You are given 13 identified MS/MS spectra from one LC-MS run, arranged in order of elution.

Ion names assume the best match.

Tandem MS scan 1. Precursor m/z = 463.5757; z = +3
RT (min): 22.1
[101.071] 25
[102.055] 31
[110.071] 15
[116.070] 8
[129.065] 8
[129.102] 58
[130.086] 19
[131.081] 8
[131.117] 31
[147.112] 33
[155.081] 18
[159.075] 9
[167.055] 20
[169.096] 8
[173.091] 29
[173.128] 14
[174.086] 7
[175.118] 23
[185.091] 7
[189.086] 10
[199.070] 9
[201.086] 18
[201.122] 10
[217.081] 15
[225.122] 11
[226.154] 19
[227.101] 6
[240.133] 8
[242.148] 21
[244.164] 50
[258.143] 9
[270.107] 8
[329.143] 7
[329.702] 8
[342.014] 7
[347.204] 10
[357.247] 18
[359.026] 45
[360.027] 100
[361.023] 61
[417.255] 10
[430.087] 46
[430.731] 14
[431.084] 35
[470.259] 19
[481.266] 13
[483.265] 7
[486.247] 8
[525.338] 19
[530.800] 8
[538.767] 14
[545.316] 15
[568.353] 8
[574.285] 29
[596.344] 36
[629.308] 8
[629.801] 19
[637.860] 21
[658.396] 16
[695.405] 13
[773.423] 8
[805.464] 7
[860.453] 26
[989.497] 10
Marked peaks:
| m/z | ion |
|---|---|
| 175.118 | y1 |
| 417.255 | y3 |
| 545.316 | y4 |
| 658.396 | y5 |
| 329.702 | y5++ |
| 773.423 | y6 |
| 860.453 | y7 |
| 430.731 | y7++ |
| 989.497 | y8 |
| 538.767 | y9++ |
| 574.285 | y10++ |
| 242.148 | b2 |
| 486.247 | y8-H2O++ |
| 629.308 | y11-H2O++ |
| 629.801 | y11-NH3++ |
| 225.122 | b2-NH3 |
| 101.071 | immonium Q |
| 102.055 | immonium E |
Candidate sequences: {"LQASESDLQNKR": "very strong"}
Share of listed intensity explained: 24%
Bond coverage: 9 of 11
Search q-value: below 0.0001

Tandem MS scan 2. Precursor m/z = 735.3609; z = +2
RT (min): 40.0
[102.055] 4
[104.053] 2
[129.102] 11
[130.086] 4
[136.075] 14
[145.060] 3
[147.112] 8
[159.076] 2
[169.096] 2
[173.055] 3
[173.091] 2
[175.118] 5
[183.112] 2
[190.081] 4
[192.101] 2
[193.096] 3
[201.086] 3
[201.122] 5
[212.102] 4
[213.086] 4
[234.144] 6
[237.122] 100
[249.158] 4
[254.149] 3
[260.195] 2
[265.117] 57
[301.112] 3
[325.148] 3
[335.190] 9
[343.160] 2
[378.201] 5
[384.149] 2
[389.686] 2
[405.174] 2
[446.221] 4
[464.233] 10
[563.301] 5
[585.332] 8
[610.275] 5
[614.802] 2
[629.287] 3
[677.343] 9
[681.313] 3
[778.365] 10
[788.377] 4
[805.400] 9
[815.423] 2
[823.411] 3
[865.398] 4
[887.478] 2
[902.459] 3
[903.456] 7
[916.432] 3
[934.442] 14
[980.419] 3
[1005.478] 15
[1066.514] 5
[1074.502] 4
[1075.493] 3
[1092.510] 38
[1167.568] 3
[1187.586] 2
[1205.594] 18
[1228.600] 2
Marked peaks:
| m/z | ion |
|---|---|
| 147.112 | y1 |
| 234.144 | y2 |
| 335.190 | y3 |
| 464.233 | y4 |
| 563.301 | y5 |
| 677.343 | y6 |
| 805.400 | y7 |
| 934.442 | y8 |
| 1005.478 | y9 |
| 1092.510 | y10 |
| 1205.594 | y11 |
| 265.117 | b2 |
| 378.201 | b3 |
| 129.102 | y1-H2O |
| 130.086 | y1-NH3 |
| 446.221 | y4-H2O |
| 788.377 | y7-NH3 |
| 916.432 | y8-H2O |
| 1074.502 | y10-H2O |
| 1075.493 | y10-NH3 |
| 1187.586 | y11-H2O |
| 237.122 | a2 |
| 159.076 | internal SA |
| 173.091 | internal AE-CO |
| 183.112 | internal LS-H2O |
| 201.086 | internal AE |
| 201.122 | internal LS |
| 325.148 | internal NVE-H2O |
| 343.160 | internal NVE |
| 102.055 | immonium E |
| 136.075 | immonium Y |
Candidate sequences: {"TYLSAEQNVETSK": "very strong"}
Share of listed intensity explained: 76%
Bond coverage: 11 of 12
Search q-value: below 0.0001

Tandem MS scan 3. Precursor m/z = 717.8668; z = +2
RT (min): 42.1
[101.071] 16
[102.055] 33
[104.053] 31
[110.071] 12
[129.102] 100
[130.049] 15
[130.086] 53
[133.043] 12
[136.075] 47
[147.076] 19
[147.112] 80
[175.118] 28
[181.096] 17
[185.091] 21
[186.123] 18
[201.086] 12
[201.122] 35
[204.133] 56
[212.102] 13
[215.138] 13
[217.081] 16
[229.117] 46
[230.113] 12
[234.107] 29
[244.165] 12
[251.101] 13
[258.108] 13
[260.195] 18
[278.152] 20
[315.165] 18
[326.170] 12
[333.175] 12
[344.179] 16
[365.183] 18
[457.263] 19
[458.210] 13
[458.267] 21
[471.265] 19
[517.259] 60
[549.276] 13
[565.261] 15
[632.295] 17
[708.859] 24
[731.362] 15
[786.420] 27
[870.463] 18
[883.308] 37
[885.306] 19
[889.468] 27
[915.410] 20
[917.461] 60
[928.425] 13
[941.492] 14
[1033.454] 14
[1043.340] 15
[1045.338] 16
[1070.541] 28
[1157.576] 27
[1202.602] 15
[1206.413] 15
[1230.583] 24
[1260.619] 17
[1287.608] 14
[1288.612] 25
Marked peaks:
| m/z | ion |
|---|---|
| 147.112 | y1 |
| 204.133 | y2 |
| 333.175 | y3 |
| 517.259 | y5 |
| 201.122 | b2 |
| 315.165 | b3 |
| 471.265 | b4 |
| 786.420 | b7 |
| 917.461 | b8 |
| 1230.583 | b11 |
| 1287.608 | b12 |
| 129.102 | y1-H2O |
| 130.086 | y1-NH3 |
| 186.123 | y2-H2O |
| 889.468 | a8 |
| 102.055 | immonium E |
| 104.053 | immonium M |
| 1288.612 | b12 isotope |
Candidate sequences: {"LSNRPAFMPSEGK with an M+1 precursor": "strong"}
Share of listed intensity explained: 45%
Bond coverage: 8 of 12

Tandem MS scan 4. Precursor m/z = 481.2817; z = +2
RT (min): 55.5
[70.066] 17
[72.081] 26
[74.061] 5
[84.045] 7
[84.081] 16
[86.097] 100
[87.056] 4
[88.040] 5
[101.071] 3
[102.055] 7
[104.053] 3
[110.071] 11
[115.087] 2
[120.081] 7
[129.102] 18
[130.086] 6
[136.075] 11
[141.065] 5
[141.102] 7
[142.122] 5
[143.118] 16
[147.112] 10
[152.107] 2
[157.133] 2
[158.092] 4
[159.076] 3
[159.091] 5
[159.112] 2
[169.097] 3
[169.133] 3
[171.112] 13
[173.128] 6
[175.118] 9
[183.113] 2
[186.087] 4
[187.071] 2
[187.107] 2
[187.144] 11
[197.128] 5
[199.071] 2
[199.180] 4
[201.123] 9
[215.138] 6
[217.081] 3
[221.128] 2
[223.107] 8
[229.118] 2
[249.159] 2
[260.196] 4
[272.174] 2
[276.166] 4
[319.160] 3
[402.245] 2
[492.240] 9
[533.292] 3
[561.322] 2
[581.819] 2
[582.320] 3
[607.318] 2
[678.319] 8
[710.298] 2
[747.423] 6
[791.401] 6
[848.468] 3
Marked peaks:
| m/z | ion |
|---|---|
| 147.112 | y1 |
| 260.196 | y2 |
| 561.322 | y5 |
| 747.423 | y7 |
| 848.468 | y8 |
| 215.138 | b2 |
| 129.102 | y1-H2O |
| 130.086 | y1-NH3 |
| 197.128 | b2-H2O |
| 187.144 | a2 |
| 72.081 | immonium V |
| 74.061 | immonium T |
| 84.081 | immonium K-NH3 |
| 86.097 | immonium L/I |
| 88.040 | immonium D |
Candidate sequences: {"LTSVDSVLK": "very strong"}
Share of listed intensity explained: 48%
Bond coverage: 5 of 8
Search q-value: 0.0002

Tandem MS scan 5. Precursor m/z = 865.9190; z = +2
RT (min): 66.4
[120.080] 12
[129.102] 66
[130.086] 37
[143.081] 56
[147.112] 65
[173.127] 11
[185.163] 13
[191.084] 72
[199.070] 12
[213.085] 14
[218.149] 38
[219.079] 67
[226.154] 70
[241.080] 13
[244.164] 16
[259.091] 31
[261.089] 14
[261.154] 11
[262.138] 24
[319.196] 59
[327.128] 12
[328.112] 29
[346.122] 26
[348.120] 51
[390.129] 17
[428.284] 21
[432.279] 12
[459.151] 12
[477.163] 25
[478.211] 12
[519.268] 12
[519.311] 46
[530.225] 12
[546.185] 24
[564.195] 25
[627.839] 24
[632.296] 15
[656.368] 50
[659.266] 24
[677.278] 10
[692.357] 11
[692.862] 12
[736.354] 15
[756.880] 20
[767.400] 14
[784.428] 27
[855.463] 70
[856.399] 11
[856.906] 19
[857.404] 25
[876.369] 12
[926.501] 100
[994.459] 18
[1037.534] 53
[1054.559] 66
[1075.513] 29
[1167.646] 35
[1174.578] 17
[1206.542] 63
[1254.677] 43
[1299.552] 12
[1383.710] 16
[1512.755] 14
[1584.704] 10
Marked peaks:
| m/z | ion |
|---|---|
| 147.112 | y1 |
| 218.149 | y2 |
| 319.196 | y3 |
| 432.279 | y4 |
| 519.311 | y5 |
| 656.368 | y6 |
| 784.428 | y7 |
| 855.463 | y8 |
| 926.501 | y9 |
| 1054.559 | y10 |
| 1167.646 | y11 |
| 1254.677 | y12 |
| 627.839 | y12++ |
| 1383.710 | y13 |
| 692.357 | y13++ |
| 1512.755 | y14 |
| 756.880 | y14++ |
| 219.079 | b2 |
| 348.120 | b3 |
| 477.163 | b4 |
| 564.195 | b5 |
| 677.278 | b6 |
| 876.369 | b8 |
| 1299.552 | b12 |
| 129.102 | y1-H2O |
| 130.086 | y1-NH3 |
| 767.400 | y7-NH3 |
| 1037.534 | y10-NH3 |
| 519.268 | y10-NH3++ |
| 459.151 | b4-H2O |
| 546.185 | b5-H2O |
| 659.266 | b6-H2O |
| 191.084 | a2 |
| 856.906 | parent-H2O++ |
| 857.404 | parent-NH3++ |
| 143.081 | internal AA |
| 241.080 | internal EE-H2O |
| 259.091 | internal EE |
| 261.089 | internal ME |
| 328.112 | internal EES-H2O |
| 346.122 | internal EES |
| 390.129 | internal MEE |
| 692.862 | y13++ isotope |
Candidate sequences: {"SMEESLQAAQHSITAK": "very strong"}
Share of listed intensity explained: 78%
Bond coverage: 14 of 15
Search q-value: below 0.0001

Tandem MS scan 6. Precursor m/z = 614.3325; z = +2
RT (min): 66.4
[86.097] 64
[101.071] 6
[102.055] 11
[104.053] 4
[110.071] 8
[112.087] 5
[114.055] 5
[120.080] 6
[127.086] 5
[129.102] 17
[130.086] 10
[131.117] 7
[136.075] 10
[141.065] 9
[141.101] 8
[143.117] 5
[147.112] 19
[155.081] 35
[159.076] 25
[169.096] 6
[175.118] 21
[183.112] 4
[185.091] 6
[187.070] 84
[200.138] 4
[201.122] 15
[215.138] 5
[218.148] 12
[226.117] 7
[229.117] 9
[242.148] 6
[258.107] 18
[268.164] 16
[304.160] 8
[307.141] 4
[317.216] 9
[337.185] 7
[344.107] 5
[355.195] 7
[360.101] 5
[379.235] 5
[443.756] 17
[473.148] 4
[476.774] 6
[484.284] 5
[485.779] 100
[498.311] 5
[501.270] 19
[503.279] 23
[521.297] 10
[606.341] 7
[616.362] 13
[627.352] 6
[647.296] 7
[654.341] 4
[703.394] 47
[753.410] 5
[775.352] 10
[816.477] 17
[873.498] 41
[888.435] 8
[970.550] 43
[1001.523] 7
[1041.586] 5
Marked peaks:
| m/z | ion |
|---|---|
| 147.112 | y1 |
| 218.148 | y2 |
| 317.216 | y3 |
| 503.279 | y5 |
| 616.362 | y6 |
| 703.394 | y7 |
| 816.477 | y8 |
| 873.498 | y9 |
| 970.550 | y10 |
| 485.779 | y10++ |
| 1041.586 | y11 |
| 521.297 | y11++ |
| 187.070 | b2 |
| 258.107 | b3 |
| 129.102 | y1-H2O |
| 130.086 | y1-NH3 |
| 200.138 | y2-H2O |
| 201.122 | y2-NH3 |
| 476.774 | y10-H2O++ |
| 159.076 | a2 |
| 127.086 | internal PG-CO |
| 141.101 | internal AP-CO |
| 155.081 | internal PG |
| 169.096 | internal AP |
| 226.117 | internal APG |
| 229.117 | internal EV |
| 268.164 | internal PGL |
| 355.195 | internal PGLS |
| 86.097 | immonium L/I |
| 102.055 | immonium E |
Candidate sequences: {"GEAPGLSIGEVAK": "very strong"}
Share of listed intensity explained: 74%
Bond coverage: 10 of 12
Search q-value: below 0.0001

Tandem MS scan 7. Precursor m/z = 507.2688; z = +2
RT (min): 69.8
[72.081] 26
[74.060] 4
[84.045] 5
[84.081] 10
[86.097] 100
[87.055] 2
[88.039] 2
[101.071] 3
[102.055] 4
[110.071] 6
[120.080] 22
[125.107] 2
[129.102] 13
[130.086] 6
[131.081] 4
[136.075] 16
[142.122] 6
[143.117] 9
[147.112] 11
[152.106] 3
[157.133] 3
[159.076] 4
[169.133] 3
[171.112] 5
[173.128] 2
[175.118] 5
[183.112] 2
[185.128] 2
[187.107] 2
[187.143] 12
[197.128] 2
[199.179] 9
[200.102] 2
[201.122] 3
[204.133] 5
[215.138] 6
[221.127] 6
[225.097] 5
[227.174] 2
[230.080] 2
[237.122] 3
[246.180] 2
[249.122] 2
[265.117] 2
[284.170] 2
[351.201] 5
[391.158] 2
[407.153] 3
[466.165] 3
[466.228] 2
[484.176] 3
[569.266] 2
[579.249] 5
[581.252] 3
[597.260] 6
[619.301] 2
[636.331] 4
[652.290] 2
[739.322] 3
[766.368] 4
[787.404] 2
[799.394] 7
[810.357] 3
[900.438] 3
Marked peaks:
| m/z | ion |
|---|---|
| 147.112 | y1 |
| 246.180 | y2 |
| 636.331 | y5 |
| 799.394 | y6 |
| 900.438 | y7 |
| 215.138 | b2 |
| 129.102 | y1-H2O |
| 130.086 | y1-NH3 |
| 619.301 | y5-NH3 |
| 197.128 | b2-H2O |
| 187.143 | a2 |
| 237.122 | internal TY-CO |
| 265.117 | internal TY |
| 391.158 | internal ENF |
| 407.153 | internal YEN |
| 72.081 | immonium V |
| 74.060 | immonium T |
| 84.045 | immonium E-H2O |
| 84.081 | immonium K-NH3 |
| 86.097 | immonium L/I |
| 87.055 | immonium N |
| 102.055 | immonium E |
| 120.080 | immonium F |
| 136.075 | immonium Y |
Candidate sequences: {"LTYENFVK": "very strong"}
Share of listed intensity explained: 65%
Bond coverage: 5 of 7
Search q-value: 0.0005
Another precursor seems to contribute: SHDGSLLASADDFGK (3+, m/z 507.24): y2 204.133, b2 225.097, y3 351.201, y4 466.228, b5 484.176, y5 581.252, b6 597.260, y6 652.290, y7 739.322, y8 810.357

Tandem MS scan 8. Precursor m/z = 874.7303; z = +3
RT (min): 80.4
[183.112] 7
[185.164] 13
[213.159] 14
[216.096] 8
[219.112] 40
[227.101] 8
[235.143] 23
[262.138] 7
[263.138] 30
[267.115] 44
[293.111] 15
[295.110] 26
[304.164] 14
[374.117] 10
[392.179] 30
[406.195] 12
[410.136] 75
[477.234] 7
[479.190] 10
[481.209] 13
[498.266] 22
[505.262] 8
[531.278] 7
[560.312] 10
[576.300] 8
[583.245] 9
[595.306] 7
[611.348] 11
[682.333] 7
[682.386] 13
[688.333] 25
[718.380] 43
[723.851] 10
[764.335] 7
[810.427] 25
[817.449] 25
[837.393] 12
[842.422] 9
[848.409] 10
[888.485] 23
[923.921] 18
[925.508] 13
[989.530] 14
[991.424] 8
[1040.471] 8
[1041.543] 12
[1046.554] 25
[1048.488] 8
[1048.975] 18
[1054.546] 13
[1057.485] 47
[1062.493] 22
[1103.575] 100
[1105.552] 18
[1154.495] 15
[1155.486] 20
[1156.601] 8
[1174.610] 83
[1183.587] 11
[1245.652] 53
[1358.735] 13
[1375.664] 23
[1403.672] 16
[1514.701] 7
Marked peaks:
| m/z | ion |
|---|---|
| 262.138 | y2 |
| 498.266 | y4 |
| 611.348 | y5 |
| 682.386 | y6 |
| 925.508 | y9 |
| 1054.546 | y10 |
| 1183.587 | y11 |
| 1403.672 | y13 |
| 1057.485 | y19++ |
| 295.110 | b2 |
| 410.136 | b3 |
| 1514.701 | y14-NH3 |
| 1048.488 | y19-H2O++ |
| 1048.975 | y19-NH3++ |
| 267.115 | a2 |
| 583.245 | internal PENNQ |
Candidate sequences: {"YMDVPENNQQGYEEGSVALHVDK": "very strong"}
Share of listed intensity explained: 27%
Bond coverage: 11 of 22
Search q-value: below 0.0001
Another precursor seems to contribute: VYELAAGGTAVGTGLNTR (2+, m/z 875.46): b2 263.138, b3 392.179, b4 505.262, y5 560.312, b5 576.300, y7 718.380, y8 817.449, y9 888.485, y10 989.530, y11 1046.554, y12 1103.575, y13 1174.610, y14 1245.652, y15 1358.735

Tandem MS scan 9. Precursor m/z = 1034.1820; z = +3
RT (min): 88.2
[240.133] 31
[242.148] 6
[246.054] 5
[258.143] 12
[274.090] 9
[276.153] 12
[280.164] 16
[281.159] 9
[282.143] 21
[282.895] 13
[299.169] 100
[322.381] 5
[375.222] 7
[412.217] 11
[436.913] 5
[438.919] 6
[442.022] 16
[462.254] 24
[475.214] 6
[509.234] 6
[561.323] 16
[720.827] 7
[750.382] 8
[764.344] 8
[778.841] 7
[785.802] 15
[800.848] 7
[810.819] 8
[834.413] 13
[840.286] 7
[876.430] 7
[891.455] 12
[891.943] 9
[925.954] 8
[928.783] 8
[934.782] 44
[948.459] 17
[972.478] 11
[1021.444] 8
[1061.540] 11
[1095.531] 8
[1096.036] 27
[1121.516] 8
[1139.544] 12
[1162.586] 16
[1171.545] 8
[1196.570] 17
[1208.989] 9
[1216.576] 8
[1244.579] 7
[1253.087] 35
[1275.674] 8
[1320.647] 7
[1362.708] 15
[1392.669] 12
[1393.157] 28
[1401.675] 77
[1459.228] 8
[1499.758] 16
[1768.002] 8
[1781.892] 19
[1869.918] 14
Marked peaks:
| m/z | ion |
|---|---|
| 276.153 | y2 |
| 375.222 | y3 |
| 462.254 | y4 |
| 561.323 | y5 |
| 834.413 | y8 |
| 948.459 | y9 |
| 1061.540 | y10 |
| 1162.586 | y11 |
| 1275.674 | y12 |
| 1362.708 | y13 |
| 1499.758 | y14 |
| 750.382 | y14++ |
| 1781.892 | y17 |
| 891.455 | y17++ |
| 1095.531 | y21++ |
| 1253.087 | y24++ |
| 1401.675 | y27++ |
| 934.782 | y27+++ |
| 972.478 | y28+++ |
| 299.169 | b3 |
| 258.143 | y2-H2O |
| 925.954 | y18-H2O++ |
| 1244.579 | y24-NH3++ |
| 1392.669 | y27-H2O++ |
| 1393.157 | y27-NH3++ |
| 281.159 | b3-H2O |
| 282.143 | b3-NH3 |
| 412.217 | internal PTVN |
Candidate sequences: {"NAIPTVNNSGTYSPNAHSLTLNSGEVSVEK": "very strong"}
Share of listed intensity explained: 63%
Bond coverage: 16 of 29
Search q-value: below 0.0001

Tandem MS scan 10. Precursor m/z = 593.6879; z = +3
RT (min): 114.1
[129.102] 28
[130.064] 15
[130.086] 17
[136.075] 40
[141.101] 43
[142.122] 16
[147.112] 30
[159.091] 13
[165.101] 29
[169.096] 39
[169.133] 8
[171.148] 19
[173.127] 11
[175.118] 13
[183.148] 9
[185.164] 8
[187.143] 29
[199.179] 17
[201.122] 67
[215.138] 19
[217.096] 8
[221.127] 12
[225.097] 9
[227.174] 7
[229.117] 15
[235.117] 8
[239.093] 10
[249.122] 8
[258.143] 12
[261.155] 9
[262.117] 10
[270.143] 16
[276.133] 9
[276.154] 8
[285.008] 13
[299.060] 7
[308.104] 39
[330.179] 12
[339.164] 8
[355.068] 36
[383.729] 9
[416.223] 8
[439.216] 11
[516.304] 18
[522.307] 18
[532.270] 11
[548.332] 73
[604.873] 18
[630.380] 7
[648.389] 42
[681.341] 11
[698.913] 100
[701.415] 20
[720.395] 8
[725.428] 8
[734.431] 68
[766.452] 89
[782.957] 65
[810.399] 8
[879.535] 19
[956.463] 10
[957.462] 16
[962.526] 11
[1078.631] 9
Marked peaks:
| m/z | ion |
|---|---|
| 175.118 | y1 |
| 416.223 | y4 |
| 548.332 | y10++ |
| 604.873 | y11++ |
| 648.389 | y12++ |
| 698.913 | y13++ |
| 734.431 | y14++ |
| 782.957 | y15++ |
| 522.307 | y15+++ |
| 215.138 | b2 |
| 1078.631 | y10-NH3 |
| 725.428 | y14-H2O++ |
| 187.143 | a2 |
| 270.143 | internal TPA |
Candidate sequences: {"LTPATSLPSLLLRPSGR": "very strong"}
Share of listed intensity explained: 35%
Bond coverage: 8 of 16
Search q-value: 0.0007

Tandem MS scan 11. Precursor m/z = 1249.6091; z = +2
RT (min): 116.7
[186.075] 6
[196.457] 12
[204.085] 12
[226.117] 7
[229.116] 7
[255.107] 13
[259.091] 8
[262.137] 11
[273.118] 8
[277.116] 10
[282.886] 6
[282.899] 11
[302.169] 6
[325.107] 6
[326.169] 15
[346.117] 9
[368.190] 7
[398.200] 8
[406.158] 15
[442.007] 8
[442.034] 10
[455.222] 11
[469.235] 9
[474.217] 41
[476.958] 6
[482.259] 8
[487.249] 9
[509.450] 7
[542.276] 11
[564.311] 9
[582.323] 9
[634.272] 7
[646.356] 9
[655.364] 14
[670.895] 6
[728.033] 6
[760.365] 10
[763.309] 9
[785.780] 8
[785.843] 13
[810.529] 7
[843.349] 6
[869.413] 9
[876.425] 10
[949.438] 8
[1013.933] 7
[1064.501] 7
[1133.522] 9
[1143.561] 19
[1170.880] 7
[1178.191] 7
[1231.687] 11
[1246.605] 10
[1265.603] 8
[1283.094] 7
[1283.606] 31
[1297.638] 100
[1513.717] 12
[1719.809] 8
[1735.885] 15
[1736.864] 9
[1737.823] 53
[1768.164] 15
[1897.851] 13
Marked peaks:
| m/z | ion |
|---|---|
| 646.356 | y6 |
| 1143.561 | y11 |
| 1297.638 | y13 |
| 1735.885 | y17 |
| 277.116 | b2 |
| 406.158 | b3 |
| 634.272 | b5 |
| 763.309 | b6 |
| 326.169 | internal PEV |
Candidate sequences: {"FEEVEEPEVIPGPPSESPGMLTK": "strong"}
Share of listed intensity explained: 25%
Bond coverage: 7 of 22
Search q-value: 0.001
Another precursor seems to contribute: ANSITLC(+57.02)PGATQPFYTTSLPDDK (2+, m/z 1249.10): y2 262.137, b3 273.118, y4 474.217, b5 487.249, b7 760.365, y8 876.425, y11 1283.606, y16 1737.823, y17 1897.851

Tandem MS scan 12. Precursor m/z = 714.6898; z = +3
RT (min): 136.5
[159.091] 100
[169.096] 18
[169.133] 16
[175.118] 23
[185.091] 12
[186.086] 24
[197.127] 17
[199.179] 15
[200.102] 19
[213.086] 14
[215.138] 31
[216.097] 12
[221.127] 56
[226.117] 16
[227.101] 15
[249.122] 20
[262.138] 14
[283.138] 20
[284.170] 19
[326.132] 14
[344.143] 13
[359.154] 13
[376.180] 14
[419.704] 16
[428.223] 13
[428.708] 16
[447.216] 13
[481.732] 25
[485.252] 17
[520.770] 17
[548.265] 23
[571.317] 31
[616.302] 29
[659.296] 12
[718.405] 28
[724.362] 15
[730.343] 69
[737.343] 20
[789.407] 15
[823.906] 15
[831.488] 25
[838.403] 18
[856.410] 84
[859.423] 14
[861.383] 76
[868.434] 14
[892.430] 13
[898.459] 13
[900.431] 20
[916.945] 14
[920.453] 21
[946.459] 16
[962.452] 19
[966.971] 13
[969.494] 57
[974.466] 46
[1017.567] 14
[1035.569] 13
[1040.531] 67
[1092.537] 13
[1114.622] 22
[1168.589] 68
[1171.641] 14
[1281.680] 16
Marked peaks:
| m/z | ion |
|---|---|
| 284.170 | y2 |
| 428.223 | y4 |
| 616.302 | y6 |
| 730.343 | y7 |
| 861.383 | y8 |
| 974.466 | y9 |
| 344.143 | b3 |
| 856.410 | b7 |
| 428.708 | b7++ |
| 969.494 | b8 |
| 485.252 | b8++ |
| 1040.531 | b9 |
| 520.770 | b9++ |
| 1168.589 | b10 |
| 1281.680 | b11 |
| 326.132 | b3-H2O |
| 838.403 | b7-H2O |
| 419.704 | b7-H2O++ |
| 200.102 | internal AQ |
Candidate sequences: {"(+42.01)-ATEVRQELAQLMNSTGSHK": "very strong"}
Share of listed intensity explained: 43%
Bond coverage: 10 of 18
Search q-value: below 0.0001
Another precursor seems to contribute: TFTTQETITNAESARDWLLQTANDK (4+, m/z 714.35): b2 249.122, y2 262.138, y3 376.180, y4 447.216, y5 548.265, y7 789.407

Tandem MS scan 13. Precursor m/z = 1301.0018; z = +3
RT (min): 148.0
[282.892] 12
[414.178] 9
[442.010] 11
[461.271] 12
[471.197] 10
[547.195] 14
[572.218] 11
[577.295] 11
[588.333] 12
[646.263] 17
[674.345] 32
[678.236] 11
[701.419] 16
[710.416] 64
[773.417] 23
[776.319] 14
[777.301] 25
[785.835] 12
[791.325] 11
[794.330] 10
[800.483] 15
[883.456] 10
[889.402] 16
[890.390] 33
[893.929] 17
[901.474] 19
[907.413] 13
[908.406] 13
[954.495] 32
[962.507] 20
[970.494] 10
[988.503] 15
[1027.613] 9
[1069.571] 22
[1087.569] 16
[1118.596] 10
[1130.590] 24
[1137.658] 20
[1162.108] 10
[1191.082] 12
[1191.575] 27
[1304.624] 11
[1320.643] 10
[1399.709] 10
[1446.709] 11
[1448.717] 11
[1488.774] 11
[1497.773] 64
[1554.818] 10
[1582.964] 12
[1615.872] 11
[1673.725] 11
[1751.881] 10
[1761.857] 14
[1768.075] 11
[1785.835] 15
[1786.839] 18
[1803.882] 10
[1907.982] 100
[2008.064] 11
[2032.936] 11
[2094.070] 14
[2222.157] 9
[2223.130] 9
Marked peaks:
| m/z | ion |
|---|---|
| 588.333 | y5 |
| 701.419 | y6 |
| 800.483 | y7 |
| 1137.658 | y10 |
| 1497.773 | y13 |
| 1907.982 | y17 |
| 954.495 | y17++ |
| 2094.070 | y19 |
| 2222.157 | y20 |
| 1399.709 | y26++ |
| 794.330 | b8 |
| 907.413 | b9 |
| 1488.774 | y28-H2O++ |
| 646.263 | b7-NH3 |
| 776.319 | b8-H2O |
| 777.301 | b8-NH3 |
| 889.402 | b9-H2O |
| 890.390 | b9-NH3 |
Candidate sequences: {"VMGNGFGMIPVGGSYLVQSVPAELNMDHTVVLQLAEK": "strong"}
Share of listed intensity explained: 39%
Bond coverage: 11 of 36
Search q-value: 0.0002

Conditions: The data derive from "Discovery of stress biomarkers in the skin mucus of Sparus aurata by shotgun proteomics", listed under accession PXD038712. The biological material was derived from Sparus aurata. Recorded for this sample: material: skin mucus; treatment: hypoxia. Digestion protease: trypsin. Recorded on Q Exactive.